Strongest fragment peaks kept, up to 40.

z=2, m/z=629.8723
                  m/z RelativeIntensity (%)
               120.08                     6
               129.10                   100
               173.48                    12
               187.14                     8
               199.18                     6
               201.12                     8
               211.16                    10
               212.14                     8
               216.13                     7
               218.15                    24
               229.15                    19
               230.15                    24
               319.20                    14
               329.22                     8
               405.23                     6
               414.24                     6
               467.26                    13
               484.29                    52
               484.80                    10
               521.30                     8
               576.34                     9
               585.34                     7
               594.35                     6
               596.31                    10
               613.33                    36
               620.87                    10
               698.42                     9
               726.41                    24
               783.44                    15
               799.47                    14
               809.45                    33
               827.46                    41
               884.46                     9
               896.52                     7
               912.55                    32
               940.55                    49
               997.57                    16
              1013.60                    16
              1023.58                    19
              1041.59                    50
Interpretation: RVLDELTLTKA, 0.99
Mods: none | Calculated monoisotopic mass: 1257.7293 Da | Bonds covered: 6 of 10 | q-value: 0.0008 | From protein: Keratin, type I cytoskeletal 10 (KRT10, P13645) | Position in protein: 257-267 | Protein's organism: Homo sapiens | Observed mass: 1257.730 Da | Order taken from the database: R1-D4, K10-A11
Ion assignments:
y(2)-NH3	201.12
int TK-H2O	212.14
y(2)	218.15
int TK	230.15
y(3)	319.20
b(7)-H2O^2	405.23
b(7)^2	414.24
b(4)-NH3	467.26
b(4)	484.29
b(9)^2	521.30
b(10)-H2O^2	576.34
b(5)-NH3	596.31
b(5)	613.33
p-H2O^2	620.87
a(6)	698.42
b(6)	726.41
a(7)	799.47
b(7)-H2O	809.45
b(7)	827.46
a(8)	912.55
b(8)	940.55
a(9)	1013.60
b(9)-H2O	1023.58
b(9)	1041.59

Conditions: Organism(s): Homo sapiens. Sample conditions: run type: fraction series; strain: SK-N-MC expressing HLA-A*02:01; material: cells; health: Ewing sarcoma; treatment: interferon gamma; dose: 100 IU/mL; time: 24 h; extract: HLA class I peptides (bb7.2 immunoprecipitation); fraction: 10. Which protease was used? None; the peptides were measured undigested. The instrument in this experiment was Orbitrap Fusion; ions were fragmented by HCD.